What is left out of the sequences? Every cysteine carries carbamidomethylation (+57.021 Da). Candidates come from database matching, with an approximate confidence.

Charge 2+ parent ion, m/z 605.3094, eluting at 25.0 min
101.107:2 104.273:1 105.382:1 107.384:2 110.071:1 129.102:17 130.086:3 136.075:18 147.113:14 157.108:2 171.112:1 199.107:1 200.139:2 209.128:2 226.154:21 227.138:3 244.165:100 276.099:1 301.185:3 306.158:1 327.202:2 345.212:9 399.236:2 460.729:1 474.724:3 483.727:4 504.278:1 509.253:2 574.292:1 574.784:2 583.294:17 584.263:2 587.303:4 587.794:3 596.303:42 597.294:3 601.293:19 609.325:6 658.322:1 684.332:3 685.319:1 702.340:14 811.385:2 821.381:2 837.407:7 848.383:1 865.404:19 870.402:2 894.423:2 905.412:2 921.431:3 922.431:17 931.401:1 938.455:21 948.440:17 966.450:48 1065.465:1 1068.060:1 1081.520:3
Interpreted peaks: 147.113 = y1+, 244.165 = y2+, 345.212 = y3+, 609.325 = y5+, 811.385 = y7+, 399.236 = b3+, 601.293 = b5+, 702.340 = b6+, 865.404 = b7+, 966.450 = b8+, 483.727 = b8++, 129.102 = y1-H2O+, 130.086 = y1-NH3+, 226.154 = y2-H2O+, 227.138 = y2-NH3+, 327.202 = y3-H2O+, 584.263 = b5-NH3+, 684.332 = b6-H2O+, 685.319 = b6-NH3+, 848.383 = b7-NH3+, 948.440 = b8-H2O+, 474.724 = b8-H2O++, 837.407 = a7+, 938.455 = a8+, 596.303 = parent-H2O++, 171.112 = int TP-CO, 199.107 = int TP, 101.107 = imm(K), 136.075 = imm(Y)
Plausible peptides: {"RLESDTYTPK": "99%"}
PTMs: none; Calculated mass: 1208.6037 Da; Precursor mass error: +0.4 ppm; Backbone bonds with an ion: 6 of 9; Protein's organism: Marchantia polymorpha; Observed mass: 1208.604 Da

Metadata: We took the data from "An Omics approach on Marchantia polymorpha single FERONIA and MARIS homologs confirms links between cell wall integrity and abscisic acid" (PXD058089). In terms of species, the sample is from Marchantia polymorpha. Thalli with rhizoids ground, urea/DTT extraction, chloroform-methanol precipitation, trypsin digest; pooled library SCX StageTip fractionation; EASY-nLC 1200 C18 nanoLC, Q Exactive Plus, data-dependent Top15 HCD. Recorded for this sample: run type: fraction series; material: thallus with rhizoids; pooled conditions: Tak-1, Tak-2, Mpfer-1, Mpmri-1; extract: strong cation exchange fractionation; fraction: SCX fraction 8. Cleavage enzyme: trypsin. For these measurements the instrument was Q Exactive Plus and fragmentation was done by HCD.